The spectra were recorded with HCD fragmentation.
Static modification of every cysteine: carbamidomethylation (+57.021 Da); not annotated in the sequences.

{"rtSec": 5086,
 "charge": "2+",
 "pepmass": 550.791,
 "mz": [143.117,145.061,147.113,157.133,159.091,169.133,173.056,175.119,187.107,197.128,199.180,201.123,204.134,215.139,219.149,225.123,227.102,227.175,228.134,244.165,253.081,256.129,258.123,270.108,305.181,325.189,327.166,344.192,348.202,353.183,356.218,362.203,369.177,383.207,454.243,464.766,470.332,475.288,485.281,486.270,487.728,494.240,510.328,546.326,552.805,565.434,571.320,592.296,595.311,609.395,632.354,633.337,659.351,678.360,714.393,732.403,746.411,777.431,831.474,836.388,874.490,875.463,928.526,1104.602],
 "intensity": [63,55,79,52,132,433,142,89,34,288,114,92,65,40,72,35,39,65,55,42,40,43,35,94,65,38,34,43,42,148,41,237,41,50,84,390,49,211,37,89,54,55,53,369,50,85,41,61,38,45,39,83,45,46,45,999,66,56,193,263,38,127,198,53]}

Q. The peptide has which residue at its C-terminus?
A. That is lysine (K).

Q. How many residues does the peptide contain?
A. Residue count: 10.

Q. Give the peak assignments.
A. [(145.061, "a1"), (147.113, "y1"), (159.091, "Imm-W"), (169.133, "internal-PV-CO"), (173.056, "b1"), (187.107, "y2-NH3"), (197.128, "internal-PV"), (204.134, "y2"), (258.123, "internal-WA"), (270.108, "b2"), (305.181, "y3"), (344.192, "y4-H2O"), (362.203, "y4"), (369.177, "b3"), (383.207, "internal-PVW"), (454.243, "internal-PVWA"), (464.766, "y9(2+)"), (475.288, "y5"), (546.326, "y6"), (714.393, "y7-H2O"), (732.403, "y7"), (831.474, "y8"), (928.526, "y9")]

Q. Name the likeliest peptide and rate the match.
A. (+43.01)-EPVWAIGTGK - very strong

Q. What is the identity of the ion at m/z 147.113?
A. That peak, m/z 147.113, is y1: the last residue (K), charge 1+.

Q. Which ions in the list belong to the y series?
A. y1, y2, y3, y4, y5, y6, y7, y8 and y9.

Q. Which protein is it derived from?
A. Triosephosphate isomerase (TPI1, P60174), residues 166 to 175.